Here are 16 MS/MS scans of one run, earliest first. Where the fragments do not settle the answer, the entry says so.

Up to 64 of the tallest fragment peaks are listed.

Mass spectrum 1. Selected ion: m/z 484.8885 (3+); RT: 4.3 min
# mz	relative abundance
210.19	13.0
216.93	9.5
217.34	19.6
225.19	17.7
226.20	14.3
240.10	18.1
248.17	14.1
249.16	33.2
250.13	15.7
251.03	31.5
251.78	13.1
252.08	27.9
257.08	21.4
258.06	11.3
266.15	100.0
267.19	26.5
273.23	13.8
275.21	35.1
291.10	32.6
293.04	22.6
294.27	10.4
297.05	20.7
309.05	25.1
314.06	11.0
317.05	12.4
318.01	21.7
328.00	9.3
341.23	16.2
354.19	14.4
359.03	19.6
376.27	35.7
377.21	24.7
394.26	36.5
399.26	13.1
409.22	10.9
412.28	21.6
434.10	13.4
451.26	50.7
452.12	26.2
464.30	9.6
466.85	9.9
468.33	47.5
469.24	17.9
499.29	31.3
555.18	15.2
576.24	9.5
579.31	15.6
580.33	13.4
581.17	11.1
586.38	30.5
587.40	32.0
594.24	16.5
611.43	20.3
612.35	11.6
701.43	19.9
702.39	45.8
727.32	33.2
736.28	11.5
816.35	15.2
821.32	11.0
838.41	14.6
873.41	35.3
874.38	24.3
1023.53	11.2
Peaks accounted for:
266.15: b2
451.26: b4
394.26: b3 or y3-H2O
873.41: y8
275.21: y2
249.16: b2-NH3
291.10: b5++
499.29: y4
586.38: y5
874.38: y8 M+1
412.28: y3
701.43: y6
594.24: y11++
816.35: y7
248.17: b2-H2O
434.10: b8++ or b4-NH3
ID: HQQGQ(deam)GDDSSHKK, uncertain / HQQ(deam)GQGDDSSHKK, outside chance / HQQGQGDDSSHKK selected as M+1, outside chance
Protein match: Dual specificity tyrosine-phosphorylation-regulated kinase 1A (DYRK1A, Q13627)

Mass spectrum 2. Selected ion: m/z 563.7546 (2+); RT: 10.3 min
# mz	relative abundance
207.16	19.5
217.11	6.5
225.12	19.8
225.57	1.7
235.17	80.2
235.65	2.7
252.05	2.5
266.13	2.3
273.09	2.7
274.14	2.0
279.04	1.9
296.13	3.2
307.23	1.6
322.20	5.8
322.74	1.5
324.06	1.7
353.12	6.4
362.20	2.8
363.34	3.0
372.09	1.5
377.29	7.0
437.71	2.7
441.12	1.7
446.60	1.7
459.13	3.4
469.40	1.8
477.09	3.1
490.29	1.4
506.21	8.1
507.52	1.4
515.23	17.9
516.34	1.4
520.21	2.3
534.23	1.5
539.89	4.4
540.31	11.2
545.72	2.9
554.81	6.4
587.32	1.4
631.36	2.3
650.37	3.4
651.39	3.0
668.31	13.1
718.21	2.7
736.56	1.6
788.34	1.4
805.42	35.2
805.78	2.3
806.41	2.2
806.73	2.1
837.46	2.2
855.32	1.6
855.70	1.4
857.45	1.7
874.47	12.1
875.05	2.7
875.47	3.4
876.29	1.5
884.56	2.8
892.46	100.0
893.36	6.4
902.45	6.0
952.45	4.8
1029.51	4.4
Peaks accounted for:
892.46: y7
235.17: b2
805.42: y6
207.16: a2
515.23: y8++
668.31: y5
874.47: y7-H2O
540.31: y4
506.21: y8-H2O++
377.29: y3
217.11: b2-H2O
554.81: p-H2O++
893.36: y7 M+1
322.20: b3
952.45: b8
1029.51: y8
650.37: y5-H2O
459.13: b4
273.09: y2-NH3
837.46: b7
587.32: b5
ID: PHSHQYSDR, secure
Chemical formula: C47H67N17O16; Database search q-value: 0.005; Protein match: Dual specificity tyrosine-phosphorylation-regulated kinase 1A (DYRK1A, Q13627)

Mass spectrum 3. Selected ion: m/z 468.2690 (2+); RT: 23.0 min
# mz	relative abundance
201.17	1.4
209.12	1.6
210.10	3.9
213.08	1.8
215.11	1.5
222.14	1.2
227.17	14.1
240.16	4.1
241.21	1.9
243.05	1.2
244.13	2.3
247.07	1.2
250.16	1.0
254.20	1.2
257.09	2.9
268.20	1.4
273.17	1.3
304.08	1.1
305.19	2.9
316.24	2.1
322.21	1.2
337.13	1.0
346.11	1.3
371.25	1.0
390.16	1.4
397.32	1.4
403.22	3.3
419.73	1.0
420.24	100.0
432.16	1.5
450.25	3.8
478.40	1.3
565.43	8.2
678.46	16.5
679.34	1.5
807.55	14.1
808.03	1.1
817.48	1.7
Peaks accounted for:
678.46: y6
807.55: y7
565.43: y5
240.16: b2-H2O
403.22: y3-H2O
305.19: y2-NH3
679.34: y6 M+1
ID: KELSGVFR, probable
Chemical formula: C42H70N12O12

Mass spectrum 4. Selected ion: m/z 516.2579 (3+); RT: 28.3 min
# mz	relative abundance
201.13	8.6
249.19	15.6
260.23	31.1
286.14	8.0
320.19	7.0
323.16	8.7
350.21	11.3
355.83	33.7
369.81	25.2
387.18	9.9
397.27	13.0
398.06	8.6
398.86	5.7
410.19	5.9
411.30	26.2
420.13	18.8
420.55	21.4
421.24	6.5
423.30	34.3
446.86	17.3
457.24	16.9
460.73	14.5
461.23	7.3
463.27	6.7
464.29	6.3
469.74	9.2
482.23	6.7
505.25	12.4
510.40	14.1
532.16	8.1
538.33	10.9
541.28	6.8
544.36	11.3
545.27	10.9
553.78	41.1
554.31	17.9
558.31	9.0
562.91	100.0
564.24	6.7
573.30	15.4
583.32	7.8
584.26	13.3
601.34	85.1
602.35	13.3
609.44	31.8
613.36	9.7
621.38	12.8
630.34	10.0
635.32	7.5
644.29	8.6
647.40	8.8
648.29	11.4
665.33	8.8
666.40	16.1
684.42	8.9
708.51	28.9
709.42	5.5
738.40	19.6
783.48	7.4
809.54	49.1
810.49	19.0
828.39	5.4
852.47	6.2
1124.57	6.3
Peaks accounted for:
562.91: b11++
601.34: b6
809.54: y7
553.78: b11-H2O++
423.30: y3
609.44: y5
260.23: y2
708.51: y6
411.30: b8-H2O++
369.81: b7++
738.40: b7
810.49: y7 M+1
457.24: b4
573.30: a6
510.40: p-H2O+++
584.26: b6-NH3
602.35: b6 M+1
505.25: b10++
544.36: b5
538.33: y4
469.74: b9++
644.29: b12++
583.32: b6-H2O
635.32: b12-H2O++
1124.57: b11
709.42: y6 M+1
ID: (carb)-RAGESGHTVADYLK, favoured

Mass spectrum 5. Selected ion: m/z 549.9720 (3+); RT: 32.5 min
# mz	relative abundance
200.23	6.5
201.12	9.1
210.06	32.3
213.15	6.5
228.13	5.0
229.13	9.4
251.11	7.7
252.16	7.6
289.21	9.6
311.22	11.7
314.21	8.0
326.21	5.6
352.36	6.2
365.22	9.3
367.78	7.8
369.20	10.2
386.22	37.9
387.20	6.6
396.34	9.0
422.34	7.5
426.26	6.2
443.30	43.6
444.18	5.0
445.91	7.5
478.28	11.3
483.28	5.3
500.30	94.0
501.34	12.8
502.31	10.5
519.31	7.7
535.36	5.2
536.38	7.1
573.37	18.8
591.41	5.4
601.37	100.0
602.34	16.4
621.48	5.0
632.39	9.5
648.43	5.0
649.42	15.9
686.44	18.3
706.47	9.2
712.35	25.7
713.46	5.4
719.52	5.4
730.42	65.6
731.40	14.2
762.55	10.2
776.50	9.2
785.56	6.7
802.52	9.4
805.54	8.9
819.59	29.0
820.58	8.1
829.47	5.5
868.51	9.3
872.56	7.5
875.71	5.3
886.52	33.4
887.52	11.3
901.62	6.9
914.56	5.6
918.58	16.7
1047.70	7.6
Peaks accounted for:
601.37: y7
500.30: y6
730.42: y8
443.30: y5
386.22: y4
886.52: y10
819.59: b7
712.35: y8-H2O
918.58: b8
602.34: y7 M+1
649.42: b5
731.40: y8 M+1
501.34: y6 M+1
887.52: y10 M+1
762.55: b6
369.20: y4-NH3
289.21: y3
802.52: b7-NH3
868.51: y10-H2O
820.58: b7 M+1
519.31: b4-NH3
1047.70: b9
422.34: b3
536.38: b4
901.62: b8-NH3
387.20: y4 M+1
426.26: y5-NH3
829.47: y9
713.46: y8-H2O M+1
483.28: y6-NH3
444.18: y5 M+1
621.48: a5
ID: (carb)-KLHNILGVETGGPGGR, favoured / K(carb)LHNILGVETGGPGGR, outside chance
Too few site-determining ions to place the modification firmly.
Protein match: Dual specificity tyrosine-phosphorylation-regulated kinase 1A (DYRK1A, Q13627)

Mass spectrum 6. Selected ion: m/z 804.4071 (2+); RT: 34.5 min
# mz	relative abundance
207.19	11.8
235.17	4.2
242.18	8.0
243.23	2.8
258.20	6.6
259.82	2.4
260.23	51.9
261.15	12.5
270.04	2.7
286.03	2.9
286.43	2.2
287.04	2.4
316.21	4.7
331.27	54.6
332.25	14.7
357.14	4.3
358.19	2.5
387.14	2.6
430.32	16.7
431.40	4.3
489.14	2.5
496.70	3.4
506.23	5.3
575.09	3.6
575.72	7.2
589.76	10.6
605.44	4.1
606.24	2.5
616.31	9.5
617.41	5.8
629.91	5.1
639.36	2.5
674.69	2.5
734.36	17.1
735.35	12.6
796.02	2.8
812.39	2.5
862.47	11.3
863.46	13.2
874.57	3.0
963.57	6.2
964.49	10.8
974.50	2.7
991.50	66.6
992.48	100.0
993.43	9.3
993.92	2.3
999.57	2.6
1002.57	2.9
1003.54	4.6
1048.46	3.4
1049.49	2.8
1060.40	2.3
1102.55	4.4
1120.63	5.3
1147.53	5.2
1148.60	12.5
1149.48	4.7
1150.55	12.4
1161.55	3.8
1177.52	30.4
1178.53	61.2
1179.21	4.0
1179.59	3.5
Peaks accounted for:
992.48: b8
1178.53: b9
331.27: y3
260.23: y2
734.36: b6
430.32: y4
863.46: b7
1150.55: a9
207.19: a2
964.49: a8
589.76: b9++
616.31: y5
993.43: b8 M+1
242.18: y2-H2O
506.23: b4
629.91: y10++
1003.54: y8
1102.55: y9
431.40: y4 M+1
235.17: b2
605.44: b5
1161.55: b9-NH3
874.57: y7
974.50: b8-H2O
489.14: b4-NH3
ID: AYDRVEQ(deam)EWVAIK, probable
Chemical formula: C73H110N18O23; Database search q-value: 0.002; Protein match: Dual specificity tyrosine-phosphorylation-regulated kinase 1A (DYRK1A, Q13627)

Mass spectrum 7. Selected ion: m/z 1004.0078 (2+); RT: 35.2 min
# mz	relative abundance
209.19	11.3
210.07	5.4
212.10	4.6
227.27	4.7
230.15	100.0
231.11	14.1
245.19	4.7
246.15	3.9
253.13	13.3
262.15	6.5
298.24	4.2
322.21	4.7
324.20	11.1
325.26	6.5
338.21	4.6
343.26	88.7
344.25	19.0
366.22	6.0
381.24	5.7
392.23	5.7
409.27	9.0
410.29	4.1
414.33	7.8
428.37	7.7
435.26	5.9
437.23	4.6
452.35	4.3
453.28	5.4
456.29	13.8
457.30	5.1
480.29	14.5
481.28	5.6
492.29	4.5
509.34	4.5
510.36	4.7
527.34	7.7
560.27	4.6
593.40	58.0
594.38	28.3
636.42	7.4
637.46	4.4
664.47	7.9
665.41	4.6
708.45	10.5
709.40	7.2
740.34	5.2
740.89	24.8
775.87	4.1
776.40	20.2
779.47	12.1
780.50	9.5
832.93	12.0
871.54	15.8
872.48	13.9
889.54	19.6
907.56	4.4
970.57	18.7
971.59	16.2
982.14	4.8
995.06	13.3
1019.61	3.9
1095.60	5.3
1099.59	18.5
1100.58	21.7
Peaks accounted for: no assignments
ID: not identified

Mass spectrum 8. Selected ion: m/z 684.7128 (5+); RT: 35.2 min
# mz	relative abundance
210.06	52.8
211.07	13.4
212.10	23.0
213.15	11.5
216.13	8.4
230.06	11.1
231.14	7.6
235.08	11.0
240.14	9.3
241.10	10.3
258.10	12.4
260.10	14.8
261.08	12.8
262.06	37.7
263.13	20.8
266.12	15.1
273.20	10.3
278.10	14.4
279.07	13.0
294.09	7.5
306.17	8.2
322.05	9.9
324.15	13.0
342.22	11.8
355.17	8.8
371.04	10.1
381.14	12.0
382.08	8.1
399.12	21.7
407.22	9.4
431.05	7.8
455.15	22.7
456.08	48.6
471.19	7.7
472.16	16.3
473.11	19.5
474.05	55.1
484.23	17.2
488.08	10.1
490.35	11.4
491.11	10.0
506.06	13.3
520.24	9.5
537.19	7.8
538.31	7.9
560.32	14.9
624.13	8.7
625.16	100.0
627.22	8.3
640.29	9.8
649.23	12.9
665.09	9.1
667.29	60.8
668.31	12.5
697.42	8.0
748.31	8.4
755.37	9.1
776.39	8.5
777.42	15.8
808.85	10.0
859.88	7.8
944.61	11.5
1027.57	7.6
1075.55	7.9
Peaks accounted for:
399.12: b4-NH3
777.42: b8-NH3 or b22+++
258.10: b2
342.22: b3-NH3
944.61: y8
230.06: a2
241.10: b2-NH3
640.29: b7-NH3 or y5-NH3
520.24: y4
407.22: y3
240.14: b2-H2O
776.39: b8-H2O
306.17: y2
697.42: y6-NH3
ID: QETGIAGHPTYQFSANTGPAHYM(ox)TEGHLTMR, outside chance / QETGIAGHPTYQFSANTGPAH(ox)YMTEGHLTMR, outside chance
Too few site-determining ions to place the modification firmly.

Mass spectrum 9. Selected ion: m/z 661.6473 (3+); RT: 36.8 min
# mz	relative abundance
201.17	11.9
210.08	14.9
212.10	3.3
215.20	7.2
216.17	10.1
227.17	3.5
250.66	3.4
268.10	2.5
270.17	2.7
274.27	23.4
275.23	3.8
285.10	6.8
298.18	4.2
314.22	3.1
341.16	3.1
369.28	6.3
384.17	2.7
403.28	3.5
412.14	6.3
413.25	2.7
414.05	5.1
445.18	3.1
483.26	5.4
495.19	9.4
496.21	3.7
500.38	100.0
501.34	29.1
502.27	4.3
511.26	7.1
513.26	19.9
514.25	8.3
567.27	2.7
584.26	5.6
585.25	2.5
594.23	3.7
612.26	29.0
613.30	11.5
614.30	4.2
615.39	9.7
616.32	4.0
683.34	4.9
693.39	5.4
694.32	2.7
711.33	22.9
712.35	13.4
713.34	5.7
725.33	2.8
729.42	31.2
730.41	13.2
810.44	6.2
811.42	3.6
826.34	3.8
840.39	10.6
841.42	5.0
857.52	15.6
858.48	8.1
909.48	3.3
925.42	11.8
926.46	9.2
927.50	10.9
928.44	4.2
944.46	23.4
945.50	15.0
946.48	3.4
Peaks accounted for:
729.42: b7
274.27: y2
711.33: b7-H2O
730.41: b7 M+1
215.20: b2
826.34: y6
403.28: y3-H2O
ID: DVDLNGDGRVDFEEFVR selected as M+1, outside chance / PKGFDALQESSLDSGMSGR selected as M+1, outside chance
More than one peptide fits the precursor and some of the fragments.

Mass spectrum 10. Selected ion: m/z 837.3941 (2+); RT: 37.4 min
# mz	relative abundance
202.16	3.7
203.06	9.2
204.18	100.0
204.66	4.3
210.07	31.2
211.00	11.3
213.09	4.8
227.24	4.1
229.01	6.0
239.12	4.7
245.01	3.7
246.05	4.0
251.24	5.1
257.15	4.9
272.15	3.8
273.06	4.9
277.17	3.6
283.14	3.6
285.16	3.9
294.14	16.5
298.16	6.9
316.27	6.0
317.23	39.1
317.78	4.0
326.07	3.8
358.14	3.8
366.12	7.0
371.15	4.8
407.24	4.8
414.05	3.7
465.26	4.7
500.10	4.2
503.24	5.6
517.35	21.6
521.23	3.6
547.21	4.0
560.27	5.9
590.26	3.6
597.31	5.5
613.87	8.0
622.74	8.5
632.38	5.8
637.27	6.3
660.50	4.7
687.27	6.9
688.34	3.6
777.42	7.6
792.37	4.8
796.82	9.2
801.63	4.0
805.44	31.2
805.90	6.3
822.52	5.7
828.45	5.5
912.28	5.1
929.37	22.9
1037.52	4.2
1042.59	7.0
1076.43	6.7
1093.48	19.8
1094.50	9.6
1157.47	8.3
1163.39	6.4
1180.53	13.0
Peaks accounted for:
204.18: y2
317.23: y3
929.37: b6
517.35: y5
622.74: b9++
1157.47: b8
613.87: b9-H2O++
366.12: b2
1042.59: b7
637.27: b4
632.38: y6
597.31: y10++
828.45: p-H2O++
912.28: b6-NH3
1037.52: y9
ID: W(diox)M(ox)DRYEIDSLIGK, probable
Chemical formula: C73H112N18O25S; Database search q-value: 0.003; Protein match: Dual specificity tyrosine-phosphorylation-regulated kinase 1A (DYRK1A, Q13627)

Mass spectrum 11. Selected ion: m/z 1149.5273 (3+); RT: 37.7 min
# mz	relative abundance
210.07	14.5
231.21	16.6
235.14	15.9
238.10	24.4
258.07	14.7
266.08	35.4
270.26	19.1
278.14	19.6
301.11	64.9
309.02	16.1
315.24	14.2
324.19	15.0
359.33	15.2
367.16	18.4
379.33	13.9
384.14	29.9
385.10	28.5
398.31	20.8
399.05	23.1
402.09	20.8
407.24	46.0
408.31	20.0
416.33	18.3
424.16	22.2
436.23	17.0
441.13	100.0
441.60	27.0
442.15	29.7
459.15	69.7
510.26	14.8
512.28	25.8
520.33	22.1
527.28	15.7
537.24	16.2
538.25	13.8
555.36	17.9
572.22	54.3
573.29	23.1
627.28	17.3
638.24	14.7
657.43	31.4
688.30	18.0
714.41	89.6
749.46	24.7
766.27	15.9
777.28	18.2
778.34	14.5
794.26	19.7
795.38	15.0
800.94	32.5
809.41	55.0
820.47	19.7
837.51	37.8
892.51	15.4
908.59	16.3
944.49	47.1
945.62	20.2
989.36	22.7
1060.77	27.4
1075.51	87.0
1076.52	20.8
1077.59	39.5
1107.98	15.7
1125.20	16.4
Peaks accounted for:
714.41: y6
1075.51: y9
459.15: b4
301.11: b2
809.41: a8
572.22: b5
944.49: y8
407.24: y3
837.51: b8
800.94: y14++
657.43: y5
384.14: b3-H2O
573.29: b5 M+1
520.33: y4
1076.52: y9 M+1
402.09: b3
945.62: y8 M+1
688.30: y11++
1125.20: y20++
908.59: y16++
ID: (carb)-QETGIAGHPTYQFSANTGPAHYMTEGHLTMR, probable
Chemical formula: C148H220N44O48S2; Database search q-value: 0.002; Protein match: Dual specificity tyrosine-phosphorylation-regulated kinase 1A (DYRK1A, Q13627)

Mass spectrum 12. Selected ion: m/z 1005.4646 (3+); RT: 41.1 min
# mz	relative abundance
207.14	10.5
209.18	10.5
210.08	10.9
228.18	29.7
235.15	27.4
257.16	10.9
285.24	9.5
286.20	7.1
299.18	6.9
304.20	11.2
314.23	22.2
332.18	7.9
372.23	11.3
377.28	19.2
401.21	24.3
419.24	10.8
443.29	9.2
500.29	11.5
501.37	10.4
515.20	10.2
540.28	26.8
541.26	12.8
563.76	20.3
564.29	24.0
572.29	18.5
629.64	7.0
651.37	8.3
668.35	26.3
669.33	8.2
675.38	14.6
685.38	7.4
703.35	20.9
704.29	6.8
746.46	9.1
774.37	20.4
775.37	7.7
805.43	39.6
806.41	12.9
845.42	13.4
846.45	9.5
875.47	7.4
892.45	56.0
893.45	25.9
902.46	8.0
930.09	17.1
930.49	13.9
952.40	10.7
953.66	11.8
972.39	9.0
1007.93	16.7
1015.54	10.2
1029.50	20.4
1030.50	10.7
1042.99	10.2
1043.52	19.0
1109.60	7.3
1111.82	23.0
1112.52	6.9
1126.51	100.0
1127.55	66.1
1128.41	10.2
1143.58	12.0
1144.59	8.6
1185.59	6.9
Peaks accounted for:
1126.51: y9
1127.55: y9 M+1
892.45: y7
805.43: y6
228.18: b2
540.28: y4
668.35: y5
893.45: y7 M+1
1111.82: y20++
1029.50: y8
563.76: y9++
377.28: y3
930.09: y25+++
930.49: b8
806.41: y6 M+1
541.26: y4 M+1
1030.50: y8 M+1
1042.99: y19++
669.33: y5 M+1
902.46: a8
875.47: y7-NH3
1109.60: y9-NH3
1112.52: b11-NH3
ID: (carb)-LAPSFSFHAAGLQMAGQMPHSHQYSDR, probable
Chemical formula: C131H192N40O39S2; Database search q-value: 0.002; Protein match: Dual specificity tyrosine-phosphorylation-regulated kinase 1A (DYRK1A, Q13627)

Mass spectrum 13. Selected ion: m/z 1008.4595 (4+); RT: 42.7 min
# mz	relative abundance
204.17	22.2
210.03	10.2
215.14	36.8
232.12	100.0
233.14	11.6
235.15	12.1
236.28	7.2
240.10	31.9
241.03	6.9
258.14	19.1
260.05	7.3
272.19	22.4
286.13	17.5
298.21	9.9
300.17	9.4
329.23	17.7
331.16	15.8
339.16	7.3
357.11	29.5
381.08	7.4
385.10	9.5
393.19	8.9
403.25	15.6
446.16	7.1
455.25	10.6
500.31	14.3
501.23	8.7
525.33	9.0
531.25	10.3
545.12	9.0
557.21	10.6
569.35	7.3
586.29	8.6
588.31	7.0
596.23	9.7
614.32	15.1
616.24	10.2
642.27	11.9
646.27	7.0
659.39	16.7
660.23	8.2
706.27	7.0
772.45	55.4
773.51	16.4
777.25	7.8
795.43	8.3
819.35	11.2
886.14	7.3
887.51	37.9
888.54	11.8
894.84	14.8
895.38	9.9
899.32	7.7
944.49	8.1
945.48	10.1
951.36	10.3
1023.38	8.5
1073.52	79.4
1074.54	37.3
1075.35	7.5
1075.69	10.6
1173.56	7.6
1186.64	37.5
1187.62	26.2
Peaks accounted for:
232.12: b2
1073.52: y8
772.45: y6
887.51: y7
1186.64: y9
1074.54: y8 M+1
1187.62: y9 M+1
272.19: y2
204.17: a2
659.39: y5
773.51: y6 M+1
331.16: b3
403.25: y3
888.54: y7 M+1
531.25: y4
616.24: b6
660.23: y5 M+1
944.49: b9
446.16: b4
588.31: a6
ID: AC(cam)VN(deam)GIAWAPHSSC(cam)HIC(cam)TAADDHQALIWDIQQMPR, probable
Chemical formula: C172H260N52O53S4; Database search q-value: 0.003; Protein match: DDB1- and CUL4-associated factor 7 (DCAF7, P61962)

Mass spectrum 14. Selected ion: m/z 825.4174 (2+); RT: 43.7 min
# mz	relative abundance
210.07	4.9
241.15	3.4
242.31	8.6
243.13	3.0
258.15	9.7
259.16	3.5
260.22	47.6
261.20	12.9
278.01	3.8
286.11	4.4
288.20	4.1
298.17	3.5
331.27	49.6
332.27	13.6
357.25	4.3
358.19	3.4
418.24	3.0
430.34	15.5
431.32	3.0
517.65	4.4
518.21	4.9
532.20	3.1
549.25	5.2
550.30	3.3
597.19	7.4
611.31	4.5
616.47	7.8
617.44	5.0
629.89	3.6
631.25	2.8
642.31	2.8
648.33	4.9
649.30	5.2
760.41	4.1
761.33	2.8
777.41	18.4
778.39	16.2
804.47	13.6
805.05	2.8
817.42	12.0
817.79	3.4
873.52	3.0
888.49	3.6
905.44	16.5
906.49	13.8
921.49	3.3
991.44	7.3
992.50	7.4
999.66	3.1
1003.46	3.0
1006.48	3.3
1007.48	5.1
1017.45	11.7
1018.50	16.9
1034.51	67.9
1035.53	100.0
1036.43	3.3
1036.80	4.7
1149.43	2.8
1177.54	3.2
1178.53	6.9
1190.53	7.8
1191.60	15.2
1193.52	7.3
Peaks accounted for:
1034.51: b8
331.27: y3
260.22: y2
777.41: b6
905.44: b7
430.34: y4
1017.45: b8-NH3
242.31: y2-H2O
616.47: y5
549.25: b4
648.33: b5
760.41: b6-NH3
278.01: b2
888.49: b7-NH3
1006.48: a8
532.20: b4-NH3
873.52: y7
431.32: y4 M+1
631.25: b5-NH3
ID: (carb)-AYDRVEQEWVAIK, probable
Chemical formula: C74H112N20O23; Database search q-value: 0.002; Protein match: Dual specificity tyrosine-phosphorylation-regulated kinase 1A (DYRK1A, Q13627)

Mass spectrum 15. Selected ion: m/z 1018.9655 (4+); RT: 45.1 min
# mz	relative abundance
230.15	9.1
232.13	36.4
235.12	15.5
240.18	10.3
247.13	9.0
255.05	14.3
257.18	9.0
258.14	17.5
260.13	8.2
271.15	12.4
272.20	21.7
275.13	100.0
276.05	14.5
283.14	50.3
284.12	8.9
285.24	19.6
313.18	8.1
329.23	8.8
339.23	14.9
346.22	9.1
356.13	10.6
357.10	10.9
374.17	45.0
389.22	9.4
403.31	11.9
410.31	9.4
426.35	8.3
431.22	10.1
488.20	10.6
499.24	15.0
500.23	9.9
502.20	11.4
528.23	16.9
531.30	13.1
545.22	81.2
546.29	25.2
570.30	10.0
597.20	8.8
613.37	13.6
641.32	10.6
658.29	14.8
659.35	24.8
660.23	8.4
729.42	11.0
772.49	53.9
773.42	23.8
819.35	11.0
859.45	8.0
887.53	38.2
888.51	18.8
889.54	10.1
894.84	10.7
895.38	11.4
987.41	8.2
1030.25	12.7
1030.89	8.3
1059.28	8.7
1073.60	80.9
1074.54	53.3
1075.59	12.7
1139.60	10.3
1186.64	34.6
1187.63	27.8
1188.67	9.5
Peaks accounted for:
275.13: b2
545.22: b5
1073.60: y8
772.49: y6
1074.54: y8 M+1
374.17: b3
887.53: y7
1186.64: y9
1187.63: y9 M+1
546.29: b5 M+1
659.35: y5
773.42: y6 M+1
272.20: y2
888.51: y7 M+1
528.23: b5-NH3
658.29: b6
531.30: y4
403.31: y3
729.42: b7
356.13: b3-H2O
488.20: b4
641.32: b6-NH3 or y5-H2O
346.22: a3
247.13: a2
660.23: y5 M+1
859.45: b23+++
ID: (carb)-AC(cam)VNGIAWAPHSSC(cam)HIC(cam)TAADDHQALIWDIQQMPR, probable
Chemical formula: C173H262N54O53S4; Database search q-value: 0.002; Protein match: DDB1- and CUL4-associated factor 7 (DCAF7, P61962)

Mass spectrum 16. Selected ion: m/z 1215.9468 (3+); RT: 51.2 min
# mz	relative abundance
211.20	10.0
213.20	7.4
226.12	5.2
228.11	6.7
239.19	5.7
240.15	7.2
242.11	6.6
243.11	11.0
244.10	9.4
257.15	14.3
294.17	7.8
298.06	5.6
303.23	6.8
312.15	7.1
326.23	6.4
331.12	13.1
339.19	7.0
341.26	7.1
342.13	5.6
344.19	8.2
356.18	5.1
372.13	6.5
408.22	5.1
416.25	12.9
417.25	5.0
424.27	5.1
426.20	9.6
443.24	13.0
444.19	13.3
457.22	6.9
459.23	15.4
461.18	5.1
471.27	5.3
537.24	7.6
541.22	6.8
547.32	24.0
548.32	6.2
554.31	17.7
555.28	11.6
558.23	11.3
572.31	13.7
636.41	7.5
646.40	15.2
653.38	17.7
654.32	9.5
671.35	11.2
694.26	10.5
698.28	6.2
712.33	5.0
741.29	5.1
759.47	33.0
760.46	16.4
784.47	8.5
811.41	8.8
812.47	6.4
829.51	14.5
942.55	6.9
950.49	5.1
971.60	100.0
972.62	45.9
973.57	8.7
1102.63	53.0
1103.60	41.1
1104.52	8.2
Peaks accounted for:
971.60: y8
1102.63: y9
972.62: y8 M+1
1103.60: y9 M+1
759.47: y6
547.32: y4
554.31: b5-H2O
653.38: b6-H2O
760.46: y6 M+1
646.40: y5
829.51: b8 or y14++
572.31: b5
444.19: b4
416.25: y3
671.35: b6
426.20: b4-H2O
811.41: b8-H2O
942.55: b9
303.23: y2
548.32: y4 M+1
417.25: y3 M+1
ID: ISDQQVSALSYSDQIQQPLTNQVMPDIVMLQR, probable
Chemical formula: C156H257N43O53S2; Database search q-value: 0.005; Protein match: Dual specificity tyrosine-phosphorylation-regulated kinase 1A (DYRK1A, Q13627)

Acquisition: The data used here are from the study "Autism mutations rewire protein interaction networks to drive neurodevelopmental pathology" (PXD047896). The sample material stems from Homo sapiens. Sample details: method: Orbitrap Fusion Lumos, label-free. Protease used: trypsin. The spectra were recorded with HCD fragmentation. Fragment m/z values are accurate only to about 0.5.